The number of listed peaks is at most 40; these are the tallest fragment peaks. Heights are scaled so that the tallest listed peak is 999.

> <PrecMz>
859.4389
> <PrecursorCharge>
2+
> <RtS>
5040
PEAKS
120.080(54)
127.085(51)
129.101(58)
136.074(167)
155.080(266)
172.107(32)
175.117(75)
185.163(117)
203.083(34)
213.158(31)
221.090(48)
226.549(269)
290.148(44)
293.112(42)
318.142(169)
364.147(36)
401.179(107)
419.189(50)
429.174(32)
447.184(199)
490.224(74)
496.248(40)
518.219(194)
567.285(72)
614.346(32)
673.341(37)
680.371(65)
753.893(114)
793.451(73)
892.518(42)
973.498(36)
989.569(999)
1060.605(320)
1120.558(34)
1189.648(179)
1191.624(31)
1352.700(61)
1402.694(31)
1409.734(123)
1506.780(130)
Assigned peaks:
y6: 614.346
y9: 973.498
y10: 1120.558
y13(2+): 673.341
y14: 1402.694
b2: 203.083
y1-H2O: 129.101
F immonium: 120.080
ID: AMLGPGAFEMVGPEAIK 90%
Modifications: none
Elemental formula: C77H124N18O22S2
Share of listed intensity explained: 7%
Observed mass: 1716.863 Da

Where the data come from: Experimental condition: material: tomb wall material. Peptides were generated by digestion with trypsin. Source instrument: Orbitrap Exploris 480.